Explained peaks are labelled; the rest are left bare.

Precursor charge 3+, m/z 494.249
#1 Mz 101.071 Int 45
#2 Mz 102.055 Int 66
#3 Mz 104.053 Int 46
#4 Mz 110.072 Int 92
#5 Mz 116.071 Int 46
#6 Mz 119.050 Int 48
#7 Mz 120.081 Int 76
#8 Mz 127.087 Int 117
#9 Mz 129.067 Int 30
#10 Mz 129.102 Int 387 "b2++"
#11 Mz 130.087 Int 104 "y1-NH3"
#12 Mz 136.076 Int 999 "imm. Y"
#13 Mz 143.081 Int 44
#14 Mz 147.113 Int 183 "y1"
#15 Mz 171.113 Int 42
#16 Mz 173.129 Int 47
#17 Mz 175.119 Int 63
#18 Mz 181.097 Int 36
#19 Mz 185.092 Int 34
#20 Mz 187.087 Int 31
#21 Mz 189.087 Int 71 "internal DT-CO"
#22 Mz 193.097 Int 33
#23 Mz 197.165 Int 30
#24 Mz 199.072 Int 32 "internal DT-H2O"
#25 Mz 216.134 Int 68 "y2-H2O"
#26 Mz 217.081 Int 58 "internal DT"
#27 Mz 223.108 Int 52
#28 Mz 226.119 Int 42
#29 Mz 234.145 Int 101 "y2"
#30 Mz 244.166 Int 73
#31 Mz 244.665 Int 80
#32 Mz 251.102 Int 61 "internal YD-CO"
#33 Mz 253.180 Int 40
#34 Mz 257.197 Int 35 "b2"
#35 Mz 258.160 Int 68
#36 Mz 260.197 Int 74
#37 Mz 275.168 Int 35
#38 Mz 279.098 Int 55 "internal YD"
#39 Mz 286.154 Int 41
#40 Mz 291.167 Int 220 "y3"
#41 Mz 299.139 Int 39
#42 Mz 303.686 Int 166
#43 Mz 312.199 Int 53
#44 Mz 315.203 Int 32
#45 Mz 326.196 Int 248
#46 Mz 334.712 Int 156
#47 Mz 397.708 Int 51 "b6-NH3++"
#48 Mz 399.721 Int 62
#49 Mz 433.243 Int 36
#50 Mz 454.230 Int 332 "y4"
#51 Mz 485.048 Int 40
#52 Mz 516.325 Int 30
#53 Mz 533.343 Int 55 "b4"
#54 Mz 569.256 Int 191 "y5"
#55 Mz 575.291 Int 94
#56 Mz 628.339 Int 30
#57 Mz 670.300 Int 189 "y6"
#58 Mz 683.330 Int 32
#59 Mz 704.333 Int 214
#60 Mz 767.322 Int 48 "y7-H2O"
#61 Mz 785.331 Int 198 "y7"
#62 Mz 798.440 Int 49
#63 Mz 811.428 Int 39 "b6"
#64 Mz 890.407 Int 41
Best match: KKLYYDTDYGSK
Certainty: 99%
PTMs: none | Formula: C68H101N15O22 | Calculated monoisotopic mass: 1479.7246 Da | Share of listed intensity explained: 56% | Bond coverage: 9 of 11 | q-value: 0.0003 | Protein: Something about silencing protein 10 (UTP3, Q9NQZ2) | Location: 133-144 | Species: Homo sapiens

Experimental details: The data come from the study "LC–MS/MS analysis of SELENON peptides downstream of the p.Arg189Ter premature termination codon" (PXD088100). The sample was taken from Homo sapiens. Recorded for this sample: strain: HEK293; material: cultured cells; genotype: expressing SELENON R189* nonsense variant (FLAG-tagged); treatment: sodium selenite; dose: 1 µM; extract: whole-cell lysate, gel-separated. Enzyme: trypsin. Fragmentation was carried out by HCD, with Q Exactive as the instrument.